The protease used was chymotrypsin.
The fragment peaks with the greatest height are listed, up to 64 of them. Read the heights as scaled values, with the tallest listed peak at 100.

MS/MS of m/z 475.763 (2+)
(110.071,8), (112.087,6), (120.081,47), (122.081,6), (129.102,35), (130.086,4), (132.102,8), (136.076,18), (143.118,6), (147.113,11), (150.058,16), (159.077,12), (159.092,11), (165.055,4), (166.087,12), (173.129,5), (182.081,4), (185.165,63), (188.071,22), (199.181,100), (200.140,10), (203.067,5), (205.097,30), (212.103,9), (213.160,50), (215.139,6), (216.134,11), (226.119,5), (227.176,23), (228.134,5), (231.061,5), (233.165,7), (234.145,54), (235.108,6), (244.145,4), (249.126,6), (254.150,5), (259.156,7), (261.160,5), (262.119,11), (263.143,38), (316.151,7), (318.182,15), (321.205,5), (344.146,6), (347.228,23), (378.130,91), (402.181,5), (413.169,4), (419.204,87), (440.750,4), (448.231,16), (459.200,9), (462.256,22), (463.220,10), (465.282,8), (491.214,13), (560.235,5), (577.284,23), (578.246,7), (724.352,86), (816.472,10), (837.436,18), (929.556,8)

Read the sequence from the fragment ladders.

A neutral mass of 949.511 Da follows from the precursor at m/z 475.763 with charge 2+.

y series | from C-terminus | start H2O + H+ (19.018):
y1 147.113: +128.095 = K
y2 234.145: +87.032 = S
y3 347.228: +113.083 = L/I
y4 462.256: +115.028 = D
y5 577.284: +115.028 = D
y6 724.352: +147.068 = F
y7 837.436: +113.084 = L/I
What is left from the last y ion to MH+: 113.08 = L/I

With a calculated mass of 949.512 Da, IIFDDLSK is the matched peptide. Telling L from I takes more than these masses.

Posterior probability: 0.99
Assigned peaks: 120.081 = F immonium, 129.102 = y(1)-H2O, 130.086 = y(1)-NH3, 147.113 = y(1), 199.181 = a(2), 216.134 = y(2)-H2O, 227.176 = b(2), 234.145 = y(2), 316.151 = int. DLS, 344.146 = int. DDL, 347.228 = y(3), 378.130 = int. FDD, 462.256 = y(4), 491.214 = int. IFDD, 577.284 = y(5), 724.352 = y(6), 837.436 = y(7)